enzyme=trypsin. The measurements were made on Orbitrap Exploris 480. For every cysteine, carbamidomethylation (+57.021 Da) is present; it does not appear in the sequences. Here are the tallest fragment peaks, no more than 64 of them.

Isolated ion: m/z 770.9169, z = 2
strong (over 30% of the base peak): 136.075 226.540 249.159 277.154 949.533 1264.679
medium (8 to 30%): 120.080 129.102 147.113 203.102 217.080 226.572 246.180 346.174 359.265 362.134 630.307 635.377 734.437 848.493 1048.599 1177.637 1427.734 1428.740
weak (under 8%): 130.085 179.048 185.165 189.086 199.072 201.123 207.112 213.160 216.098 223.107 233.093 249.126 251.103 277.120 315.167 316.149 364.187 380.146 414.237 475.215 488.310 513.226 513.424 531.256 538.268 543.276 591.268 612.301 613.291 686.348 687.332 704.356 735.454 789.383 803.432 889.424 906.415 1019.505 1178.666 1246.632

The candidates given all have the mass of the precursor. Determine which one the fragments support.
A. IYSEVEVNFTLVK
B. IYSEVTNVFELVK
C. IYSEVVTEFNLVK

Answer: B
The number of matched b and y ions is 10 for A, 14 for B and 10 for C.

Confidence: confident
Fragment assignments: 120.080 is imm. F, 129.102 is y1-H2O, 130.085 is y1-NH3, 136.075 is imm. Y, 147.113 is y1, 185.165 is int LV-CO, 189.086 is int SE-CO, 199.072 is int SE-H2O, 201.123 is int VT, 213.160 is int LV, 216.098 is int TN, 217.080 is int SE, 223.107 is int YS-CO, 233.093 is int YS-H2O, 246.180 is y2, 249.159 is a2, 251.103 is int YS, 277.120 is int FE, 277.154 is b2, 315.167 is int VTN, 316.149 is int SEV, 346.174 is b3-H2O, 359.265 is y3, 362.134 is int YSE-H2O, 364.187 is b3, 380.146 is int YSE, 414.237 is int VTNV, 475.215 is b4-H2O, 488.310 is y4, 635.377 is y5, 734.437 is y6, 789.383 is b7-H2O, 848.493 is y7, 889.424 is b8-NH3, 949.533 is y8, 1048.599 is y9, 1177.637 is y10, 1264.679 is y11, 1427.734 is y12, 1428.740 is y12 isotope